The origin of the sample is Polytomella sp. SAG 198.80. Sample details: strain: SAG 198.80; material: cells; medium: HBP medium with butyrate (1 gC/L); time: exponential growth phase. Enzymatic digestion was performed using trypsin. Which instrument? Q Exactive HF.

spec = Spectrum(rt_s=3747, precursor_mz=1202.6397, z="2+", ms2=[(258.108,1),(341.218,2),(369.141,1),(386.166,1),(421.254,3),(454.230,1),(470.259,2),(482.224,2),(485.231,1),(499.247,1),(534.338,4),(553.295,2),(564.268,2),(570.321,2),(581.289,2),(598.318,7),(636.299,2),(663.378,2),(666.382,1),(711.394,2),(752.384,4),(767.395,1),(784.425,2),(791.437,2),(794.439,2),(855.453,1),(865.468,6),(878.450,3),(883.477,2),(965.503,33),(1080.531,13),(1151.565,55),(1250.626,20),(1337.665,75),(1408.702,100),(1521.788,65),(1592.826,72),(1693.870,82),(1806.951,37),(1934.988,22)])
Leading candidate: IVQEGALTALASVADSSQELFVR
Reliability: 0.99
Mass error: +0.1 ppm | Explained intensity: 93% | Bonds covered: 16 of 22
Labelled peaks:
mz,ion
258.108,internal-QE
341.218,b3
386.166,internal-QEGA
421.254,y3
470.259,b4
534.338,y4
570.321,a6
581.289,b6-NH3
598.318,b6
663.378,y5
711.394,b7
752.384,y14-H2O(2+)
791.437,y6
794.439,b8-H2O
865.468,b9-H2O
883.477,b9
965.503,y8
1080.531,y9
1151.565,y10
1250.626,y11
1337.665,y12
1408.702,y13
1521.788,y14
1592.826,y15
1693.870,y16
1806.951,y17